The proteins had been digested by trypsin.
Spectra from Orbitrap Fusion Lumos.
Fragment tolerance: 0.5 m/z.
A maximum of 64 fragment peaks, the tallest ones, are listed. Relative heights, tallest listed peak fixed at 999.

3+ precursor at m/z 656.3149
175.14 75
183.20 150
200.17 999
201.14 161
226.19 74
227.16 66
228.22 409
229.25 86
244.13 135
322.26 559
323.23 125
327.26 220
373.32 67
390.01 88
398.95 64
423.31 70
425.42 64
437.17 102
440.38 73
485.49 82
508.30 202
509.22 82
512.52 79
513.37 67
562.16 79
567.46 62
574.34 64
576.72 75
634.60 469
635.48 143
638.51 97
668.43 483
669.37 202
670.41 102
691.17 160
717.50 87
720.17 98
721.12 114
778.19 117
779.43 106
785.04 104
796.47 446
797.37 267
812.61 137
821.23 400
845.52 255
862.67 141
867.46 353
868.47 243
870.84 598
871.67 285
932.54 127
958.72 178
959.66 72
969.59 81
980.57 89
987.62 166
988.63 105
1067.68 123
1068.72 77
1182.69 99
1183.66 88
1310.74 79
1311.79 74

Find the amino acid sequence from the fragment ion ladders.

A precursor at m/z 656.3149 with charge 3+ means a neutral mass of 1965.923 Da.

y ions, from the C-terminus, starting at water plus a proton (19.018):
y1 175.14: +156.12 = R
y2 322.26: +147.12 = F
y3 437.17: +114.91 = D
y4 508.30: +71.13 = A
y5 668.43: +160.13 = C(+57.02)
y6 796.47: +128.04 = K/Q
y7 867.46: +70.99 = A
y8 980.57: +113.11 = L/I
y9 1067.68: +87.11 = S
y10 1182.69: +115.01 = D
y11 1310.74: +128.05 = K/Q
Gap from the last y ion to MH+: 656.19 = a gap, not read here

Here is the b series, read from the N-terminus and starting from a proton (1.007):
b2 228.22: +227.21 = a gap that could be A + R, or K/Q + V, or L/I + N
b3 327.26: +99.04 = V
b 987.62: +660.36 = a gap, not read here

Joining the ladders at b 327.26 and y 1310.74: 329.94 = a gap, not read here

These steps get as far as [227.21]V[329.94](K/Q)DSLA(K/Q)C[+57.0215]ADFR, leaving the gaps open. Mass does not tell L from I, so L stands for either.

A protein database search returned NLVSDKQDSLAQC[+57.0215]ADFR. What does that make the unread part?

Gap 227.21 -> NL (227.127)
Gap 329.94 -> SDK (330.154)
Whole peptide: calculated 1965.921 Da, measured 1965.923.

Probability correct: 99%
Peak assignments:
ion	m/z
y1	175.14
a2	200.17
b2	228.22
y2	322.26
b3	327.26
y6^2	398.95
y3	437.17
b9-H2O^2	485.49
y4	508.30
y4 isotope	509.22
y5	668.43
y5 isotope	669.37
y12^2	720.17
y6	796.47
y6 isotope	797.37
y14^2	821.23
y7	867.46
y7 isotope	868.47
y15^2	870.84
b9-H2O	969.59
y8	980.57
b9	987.62
b9 isotope	988.63
y9	1067.68
y9 isotope	1068.72
y10	1182.69
y10 isotope	1183.66
y11	1310.74
y11 isotope	1311.79